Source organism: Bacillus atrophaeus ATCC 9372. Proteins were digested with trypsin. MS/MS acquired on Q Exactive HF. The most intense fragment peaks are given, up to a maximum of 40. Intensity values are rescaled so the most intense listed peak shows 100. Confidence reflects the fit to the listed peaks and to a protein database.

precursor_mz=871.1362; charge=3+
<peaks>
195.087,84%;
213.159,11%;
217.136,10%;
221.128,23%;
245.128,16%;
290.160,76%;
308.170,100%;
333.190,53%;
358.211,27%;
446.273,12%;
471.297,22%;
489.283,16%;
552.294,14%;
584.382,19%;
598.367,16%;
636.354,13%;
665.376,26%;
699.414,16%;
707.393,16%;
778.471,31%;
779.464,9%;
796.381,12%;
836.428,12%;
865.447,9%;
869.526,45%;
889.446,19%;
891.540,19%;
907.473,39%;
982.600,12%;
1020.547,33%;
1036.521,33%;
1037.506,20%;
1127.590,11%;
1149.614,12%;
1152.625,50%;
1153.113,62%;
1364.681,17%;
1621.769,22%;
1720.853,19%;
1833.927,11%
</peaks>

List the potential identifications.
HGIPFLLLVDDENKLAEAFGVWK 99%

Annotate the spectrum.
  333.190 y2
  489.283 y4
  636.354 y5
  707.393 y6
  836.428 y7
  907.473 y8
  1020.547 y9
  1621.769 y14
  1720.853 y15
  1833.927 y16
  1152.625 y20²⁺
  195.087 b2
  308.170 b3
  552.294 b5
  665.376 b6
  778.471 b7
  891.540 b8
  446.273 b8²⁺
  889.446 y8-H2O
  290.160 b3-H2O
  865.447 prec-NH3³⁺
  213.159 int. LV
  245.128 int. PF
  358.211 int. IPF
  471.297 int. IPFL
  584.382 int. PFLLL

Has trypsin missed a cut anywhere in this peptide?
n = 1; after K14.

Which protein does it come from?
thioredoxin-dependent peroxiredoxin (BATR1942_01935, A0ABM5LUJ2), residues 84 to 106.

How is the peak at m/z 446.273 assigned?
The ion at m/z 446.273 is b8²⁺, corresponding to the first 8 residues (HGIPFLLL), charge 2+.

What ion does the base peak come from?
Peak at m/z 308.170, assigned b3: the first 3 residues (HGI), charge 1+.